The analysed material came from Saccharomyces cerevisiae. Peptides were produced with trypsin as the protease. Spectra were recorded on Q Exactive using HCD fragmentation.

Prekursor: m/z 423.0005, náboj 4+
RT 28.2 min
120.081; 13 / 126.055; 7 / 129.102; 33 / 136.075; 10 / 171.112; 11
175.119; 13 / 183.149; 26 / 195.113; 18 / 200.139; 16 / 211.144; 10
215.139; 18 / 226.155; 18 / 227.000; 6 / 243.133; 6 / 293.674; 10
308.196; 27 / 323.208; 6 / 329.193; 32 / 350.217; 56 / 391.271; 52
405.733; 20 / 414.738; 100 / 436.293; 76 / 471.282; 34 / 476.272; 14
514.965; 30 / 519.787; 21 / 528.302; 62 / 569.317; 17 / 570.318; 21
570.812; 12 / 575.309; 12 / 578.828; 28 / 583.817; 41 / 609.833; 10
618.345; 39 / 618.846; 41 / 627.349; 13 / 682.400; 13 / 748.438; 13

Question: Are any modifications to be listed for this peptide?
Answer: The answer is no.

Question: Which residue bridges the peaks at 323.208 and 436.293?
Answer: They sit 113.085 apart, and that matches leucine or isoleucine (L/I) (residue mass 113.084).

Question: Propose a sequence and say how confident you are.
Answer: KPPLPTNIEITRPGR, probability 0.99

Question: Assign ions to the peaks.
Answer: 175.119 is y1, 183.149 is int. PL-CO, 195.113 is int. PP, 211.144 is int. PL, 215.139 is int. IT, 226.155 is b2, 243.133 is int. IE, 293.674 is y5++, 308.196 is int. PPL, 323.208 is b3, 329.193 is y3, 350.217 is y6++, 405.733 is y7-H2O++, 414.738 is y7++, 436.293 is b4, 471.282 is y8++, 519.787 is y9-NH3++, 528.302 is y9++, 569.317 is y5-NH3, 570.318 is y10-NH3++, 578.828 is y10++, 618.345 is y11-H2O++, 618.846 is y11-H2O++ isotope, 627.349 is y11++, 682.400 is y6-NH3, 748.438 is b7

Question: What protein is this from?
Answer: Vacuolar transporter chaperone complex subunit 4 (VTC4, P47075), residues 487 to 501.

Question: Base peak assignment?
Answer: m/z 414.738 is identified as y7++, representing the last 7 residues (EITRPGR), charge 2+.